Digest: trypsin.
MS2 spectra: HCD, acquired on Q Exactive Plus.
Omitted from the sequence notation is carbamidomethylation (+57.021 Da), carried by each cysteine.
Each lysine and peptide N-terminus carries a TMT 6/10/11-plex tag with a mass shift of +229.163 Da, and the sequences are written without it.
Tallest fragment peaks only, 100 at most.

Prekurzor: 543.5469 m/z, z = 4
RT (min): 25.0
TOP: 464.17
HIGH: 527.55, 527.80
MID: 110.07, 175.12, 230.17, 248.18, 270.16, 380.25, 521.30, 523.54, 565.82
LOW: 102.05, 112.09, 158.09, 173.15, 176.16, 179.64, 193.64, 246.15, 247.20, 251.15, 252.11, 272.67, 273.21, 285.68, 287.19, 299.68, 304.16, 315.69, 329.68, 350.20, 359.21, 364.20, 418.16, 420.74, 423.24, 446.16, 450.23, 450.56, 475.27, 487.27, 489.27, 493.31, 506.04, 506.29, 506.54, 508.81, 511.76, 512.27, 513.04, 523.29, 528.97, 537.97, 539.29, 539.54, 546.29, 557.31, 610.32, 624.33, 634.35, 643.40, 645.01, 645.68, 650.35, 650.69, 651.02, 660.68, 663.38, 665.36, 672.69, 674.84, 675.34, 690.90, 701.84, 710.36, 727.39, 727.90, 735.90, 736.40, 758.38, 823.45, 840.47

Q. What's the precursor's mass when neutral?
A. Taking the proton mass 1.00728 off the m/z and then multiplying by 4 gives 2170.158 Da.

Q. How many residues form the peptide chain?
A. 13 residues long.

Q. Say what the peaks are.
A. 527.80 -> precursor-CH4SO^4 isotope, 527.55 -> precursor-CH4SO^4, 110.07 -> immonium H, 230.17 -> tag ion, 175.12 -> y(1), 565.82 -> y(7)^2, 380.25 -> y(4)^2, 634.35 -> y(8)^2, 512.27 -> b(6)-H2O^2, 727.39 -> b(4)-CH4SO, 423.24 -> y(8)^3, 508.81 -> y(6)^2, 690.90 -> y(9)^2, 112.09 -> immonium R-NH3, 158.09 -> y(1)-NH3, 193.64 -> b(1)^2, 643.40 -> y(3)-NH3, 557.31 -> y(7)-NH3^2, 539.29 -> precursor-NH3^4, 840.47 -> b(5)-CH4SO, 102.05 -> immonium E, 539.54 -> precursor-NH3^4 isotope

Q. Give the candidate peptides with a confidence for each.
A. RM(+15.99)EELHNQEVQKR (99%)

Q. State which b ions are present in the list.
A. b1.

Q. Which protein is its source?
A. Non-POU domain-containing octamer-binding protein (Nono, Q99K48), residues 327 to 339.

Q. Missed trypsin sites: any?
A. Yes, 2: after R1 and K12.

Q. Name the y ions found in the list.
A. y1, y4, y6, y7, y8 and y9.